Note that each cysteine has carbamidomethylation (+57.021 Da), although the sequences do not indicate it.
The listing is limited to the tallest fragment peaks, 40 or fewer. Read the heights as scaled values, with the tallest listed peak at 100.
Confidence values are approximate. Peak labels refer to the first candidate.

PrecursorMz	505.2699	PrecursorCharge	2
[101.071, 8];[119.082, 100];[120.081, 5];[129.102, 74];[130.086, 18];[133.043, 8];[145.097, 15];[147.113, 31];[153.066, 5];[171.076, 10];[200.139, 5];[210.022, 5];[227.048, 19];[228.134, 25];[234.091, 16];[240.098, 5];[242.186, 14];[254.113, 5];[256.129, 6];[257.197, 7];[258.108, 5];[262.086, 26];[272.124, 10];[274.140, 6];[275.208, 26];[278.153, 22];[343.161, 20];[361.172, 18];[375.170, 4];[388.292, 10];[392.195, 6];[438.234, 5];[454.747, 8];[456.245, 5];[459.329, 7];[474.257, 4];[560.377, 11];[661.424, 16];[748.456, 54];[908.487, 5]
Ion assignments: y1 +K 147.113, y2 +K 275.208, y3 +L 388.292, y4 +A 459.329, y5 +T 560.377, y6 +T 661.424, y7 +S 748.456, y8 +C 908.487, y8++ 454.747, b2 +TC 262.086, y1-H2O 129.102, y1-NH3 130.086, y2-H2O 257.197, a2 234.091, int(TTA-H2O) 256.129, int(TTA) 274.140, int(STTA) 361.172, imm C(cam) 133.043
Best match: TCSTTALKK 99%
PTMs: only the fixed ones | Formula: C41H76N12O15S | Calculated mass: 1008.5274 Da | Error: -2.1 ppm | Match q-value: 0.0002 | Source protein: Heterochromatin protein 1-binding protein 3 (Hp1bp3, Q3TEA8) | Protein positions: 358-366 | Protein's organism: Mus musculus | Measured neutral mass: 1008.525 Da

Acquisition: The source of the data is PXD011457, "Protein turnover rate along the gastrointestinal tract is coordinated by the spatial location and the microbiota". Origin (species): Mus musculus. The sample: fraction: SAX fraction pH 11. Enzymatic digestion was performed using trypsin. How were the ions fragmented? By HCD.